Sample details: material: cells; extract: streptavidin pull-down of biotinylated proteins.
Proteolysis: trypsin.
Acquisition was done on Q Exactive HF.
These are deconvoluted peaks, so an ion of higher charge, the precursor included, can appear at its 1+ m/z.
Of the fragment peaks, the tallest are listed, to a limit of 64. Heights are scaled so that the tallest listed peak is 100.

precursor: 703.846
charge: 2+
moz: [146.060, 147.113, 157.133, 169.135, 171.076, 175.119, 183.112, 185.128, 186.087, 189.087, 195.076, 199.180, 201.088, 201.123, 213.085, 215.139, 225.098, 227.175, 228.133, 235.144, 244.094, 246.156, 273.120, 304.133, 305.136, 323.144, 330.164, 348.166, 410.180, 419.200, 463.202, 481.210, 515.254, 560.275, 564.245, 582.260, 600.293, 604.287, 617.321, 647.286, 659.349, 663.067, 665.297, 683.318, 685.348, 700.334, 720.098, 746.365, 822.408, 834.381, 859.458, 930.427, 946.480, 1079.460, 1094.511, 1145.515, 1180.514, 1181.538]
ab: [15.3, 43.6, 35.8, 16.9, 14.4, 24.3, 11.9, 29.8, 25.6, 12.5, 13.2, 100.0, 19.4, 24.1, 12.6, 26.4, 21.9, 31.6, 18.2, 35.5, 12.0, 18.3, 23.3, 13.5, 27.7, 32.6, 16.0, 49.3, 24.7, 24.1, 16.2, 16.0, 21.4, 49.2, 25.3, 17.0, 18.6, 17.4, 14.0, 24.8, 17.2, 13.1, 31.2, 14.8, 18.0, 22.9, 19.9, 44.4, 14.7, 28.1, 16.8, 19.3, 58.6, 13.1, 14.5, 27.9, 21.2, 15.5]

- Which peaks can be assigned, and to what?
  946.480 -> y8, 746.365 -> y6, 147.113 -> y1, 157.133 -> a2, 185.128 -> b2, 600.293 -> y5-17, 859.458 -> y7, 617.321 -> y5

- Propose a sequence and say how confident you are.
  LAEM[+15.9949]SLEQDNIK (confident, 99%)

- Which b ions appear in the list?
  b2.

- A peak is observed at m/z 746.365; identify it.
  m/z 746.365 represents y6, namely the last 6 residues (EQDNIK), charge 1+.

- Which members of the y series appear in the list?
  y1, y5, y6, y7 and y8.